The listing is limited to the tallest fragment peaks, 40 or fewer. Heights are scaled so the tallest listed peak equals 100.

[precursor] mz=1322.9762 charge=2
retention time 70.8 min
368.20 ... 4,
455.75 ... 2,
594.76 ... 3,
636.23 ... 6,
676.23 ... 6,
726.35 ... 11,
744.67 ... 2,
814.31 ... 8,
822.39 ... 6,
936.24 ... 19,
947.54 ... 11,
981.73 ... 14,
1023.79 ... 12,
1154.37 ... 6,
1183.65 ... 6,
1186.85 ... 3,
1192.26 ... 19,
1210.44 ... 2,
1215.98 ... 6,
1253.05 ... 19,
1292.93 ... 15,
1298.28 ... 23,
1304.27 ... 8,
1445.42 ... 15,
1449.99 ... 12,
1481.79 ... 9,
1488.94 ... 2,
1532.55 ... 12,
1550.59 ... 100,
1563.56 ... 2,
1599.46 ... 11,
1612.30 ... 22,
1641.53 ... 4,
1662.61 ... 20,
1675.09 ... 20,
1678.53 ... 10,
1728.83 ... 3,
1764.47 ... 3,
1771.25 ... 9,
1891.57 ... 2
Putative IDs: unassigned
Observed mass: 2643.938 Da

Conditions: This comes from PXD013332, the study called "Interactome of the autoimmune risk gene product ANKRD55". Species sampled: Homo sapiens. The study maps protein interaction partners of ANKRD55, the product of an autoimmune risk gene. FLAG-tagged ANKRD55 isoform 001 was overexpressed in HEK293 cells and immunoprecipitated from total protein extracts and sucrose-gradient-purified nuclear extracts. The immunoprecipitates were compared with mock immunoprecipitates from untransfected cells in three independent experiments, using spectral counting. Recorded for this sample: strain: HEK293; material: cells; genotype: overexpression of FLAG-ANKRD55 isoform 001; extract: nuclear extract, FLAG immunoprecipitate; method: nanoLC-MS/MS, LTQ Orbitrap XL, DDA CID. Enzymatic digestion was performed using trypsin. Which fragmentation method? CID. Fragments were measured at unit resolution, so match them within 0.5 m/z.